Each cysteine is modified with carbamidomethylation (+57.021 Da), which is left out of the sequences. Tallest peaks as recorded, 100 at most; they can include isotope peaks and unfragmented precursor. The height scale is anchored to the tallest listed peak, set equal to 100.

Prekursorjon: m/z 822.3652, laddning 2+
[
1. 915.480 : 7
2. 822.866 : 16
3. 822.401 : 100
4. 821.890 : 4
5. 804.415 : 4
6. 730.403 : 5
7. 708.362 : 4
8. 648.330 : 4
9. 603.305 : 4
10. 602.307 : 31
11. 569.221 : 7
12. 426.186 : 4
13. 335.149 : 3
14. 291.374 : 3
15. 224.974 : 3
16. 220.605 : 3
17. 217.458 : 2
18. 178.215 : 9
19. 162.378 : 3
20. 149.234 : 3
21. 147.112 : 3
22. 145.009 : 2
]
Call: [-17.0265]-QDVNECGQKPGLCR
Match confidence: 90%
Theoretical neutral mass: 1642.7192 Da; Precursor mass error: -2.0 ppm; Source protein: Neurogenic locus notch homolog protein 1 (NOTCH1, P46531); Taxon: Homo sapiens
Peaks accounted for: y_2 335.15 | b_5 569.22 | y_5 602.31 | y_5 13C 603.31 | y_6 730.40 | y_8 915.48

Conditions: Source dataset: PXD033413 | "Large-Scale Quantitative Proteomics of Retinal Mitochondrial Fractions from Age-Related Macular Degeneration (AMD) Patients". Origin (species): Homo sapiens. Sample conditions: material: retinal pigment epithelium, organelle-enriched fraction; clinical group: early AMD (Minnesota Grading System stage 2). Protease for the digest: trypsin. Instrument | Orbitrap Fusion Lumos.